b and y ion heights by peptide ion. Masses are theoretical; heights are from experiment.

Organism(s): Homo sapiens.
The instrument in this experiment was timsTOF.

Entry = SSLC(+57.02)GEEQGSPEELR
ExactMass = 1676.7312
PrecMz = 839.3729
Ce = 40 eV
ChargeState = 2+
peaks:
1390.590 [229] (y12)
1230.560 [139] (y11)
1173.538 [174] (y10)
1132.458 [264] (b11)
1044.496 [472] (y9)
1035.405 [410] (b10)
948.373 [76] (b9)
915.453 [347] (y8)
891.351 [569] (b8)
787.394 [674] (y7)
763.293 [160] (b7)
730.373 [611] (y6)
643.341 [1000] (y5)
634.250 [451] (b6)
546.288 [722] (y4)
505.208 [500] (b5)
417.246 [340] (y3)
288.155 [667] (b3)
$$$$

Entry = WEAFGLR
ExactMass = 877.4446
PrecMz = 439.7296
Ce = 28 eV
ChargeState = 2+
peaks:
692.373 [577] (y6)
563.330 [1000] (y5)
492.293 [456] (y4)
345.224 [651] (y3)
316.129 [177] (b2)
288.203 [237] (y2)
$$$$

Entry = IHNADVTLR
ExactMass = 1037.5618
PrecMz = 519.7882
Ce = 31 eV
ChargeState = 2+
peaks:
788.426 [571] (y7)
674.383 [602] (y6)
603.346 [1000] (y5)
488.319 [837] (y4)
288.203 [531] (y2)
251.150 [714] (b2)
$$$$